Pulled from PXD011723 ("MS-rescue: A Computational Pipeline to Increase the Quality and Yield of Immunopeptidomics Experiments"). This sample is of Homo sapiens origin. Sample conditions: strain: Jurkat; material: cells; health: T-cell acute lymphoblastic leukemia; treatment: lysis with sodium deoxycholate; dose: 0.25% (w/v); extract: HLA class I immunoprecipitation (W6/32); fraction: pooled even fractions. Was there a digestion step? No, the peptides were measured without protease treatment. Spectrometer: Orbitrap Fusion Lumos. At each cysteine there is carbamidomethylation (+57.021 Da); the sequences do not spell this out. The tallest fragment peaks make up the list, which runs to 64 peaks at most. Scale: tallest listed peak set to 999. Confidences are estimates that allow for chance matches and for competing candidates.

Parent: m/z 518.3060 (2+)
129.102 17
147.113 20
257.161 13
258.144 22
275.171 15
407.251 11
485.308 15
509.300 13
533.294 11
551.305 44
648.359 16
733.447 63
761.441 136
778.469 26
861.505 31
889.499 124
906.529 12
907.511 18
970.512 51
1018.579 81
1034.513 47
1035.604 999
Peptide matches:
#1 RIHGSPLQK, 0.99
Formula: C45H78N16O12 | Calculated mass: 1034.5985 Da | Matched intensity: 87% | Bond coverage: 5 of 8 | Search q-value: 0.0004 | Source protein: U3 small nucleolar ribonucleoprotein protein MPP10 (MPHOSPH10, O00566) | Location: 57-65 | Taxon: Homo sapiens | Measured neutral mass: 1034.597 Da
Assignments:
mz,ion
147.113,y1
275.171,y2
485.308,y4
407.251,b3
551.305,b5
648.359,b6
761.441,b7
889.499,b8
129.102,y1-H2O
257.161,y2-H2O
258.144,y2-NH3
533.294,b5-H2O
733.447,a7
861.505,a8
509.300,parent-H2O++
1035.604,parent